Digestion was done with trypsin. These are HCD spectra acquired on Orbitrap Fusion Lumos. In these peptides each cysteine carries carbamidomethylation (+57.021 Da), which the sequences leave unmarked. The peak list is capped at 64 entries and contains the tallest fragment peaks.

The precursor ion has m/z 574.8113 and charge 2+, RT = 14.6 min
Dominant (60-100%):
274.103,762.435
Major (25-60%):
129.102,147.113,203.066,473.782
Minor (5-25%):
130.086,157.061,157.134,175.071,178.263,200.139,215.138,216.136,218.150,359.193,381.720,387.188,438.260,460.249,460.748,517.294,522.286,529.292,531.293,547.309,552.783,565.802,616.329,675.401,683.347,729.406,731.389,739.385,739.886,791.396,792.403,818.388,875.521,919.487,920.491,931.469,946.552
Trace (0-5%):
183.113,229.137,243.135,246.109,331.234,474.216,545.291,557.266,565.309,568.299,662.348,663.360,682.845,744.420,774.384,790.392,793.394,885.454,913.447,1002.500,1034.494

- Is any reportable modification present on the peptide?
  No, there is none to report.

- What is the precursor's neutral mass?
  The value is 1147.608 Da, the product of (m/z − 1.00728) and 2.

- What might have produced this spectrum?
  - SDAISKSELAK | 99%

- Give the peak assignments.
  129.102 = y1-H2O | 130.086 = y1-NH3 | 147.113 = y1 | 175.071 = a2 | 200.139 = y2-H2O | 203.066 = b2 | 215.138 = int(EL-CO) | 216.136 = int(SK) | 218.150 = y2 | 243.135 = int(EL) | 246.109 = a3 | 274.103 = b3 | 331.234 = y3 | 359.193 = a4 | 381.720 = y7(2+) | 387.188 = b4 | 438.260 = y8(2+) | 473.782 = y9(2+) | 474.216 = b5 | 522.286 = y10-H2O(2+) | 529.292 = y5-H2O | 531.293 = y10(2+) | 547.309 = y5 | 565.802 = parent-H2O(2+) | 675.401 = y6 | 744.420 = y7-H2O | 762.435 = y7 | 790.392 = a8 | 818.388 = b8 | 875.521 = y8 | 913.447 = b9-H2O | 931.469 = b9 | 946.552 = y9 | 1002.500 = b10

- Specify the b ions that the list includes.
  b2, b3, b4, b5, b8, b9 and b10.

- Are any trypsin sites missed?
  1, located after K6.

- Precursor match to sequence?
  The m/z should be 574.8115 in theory, so the error is -0.4 ppm.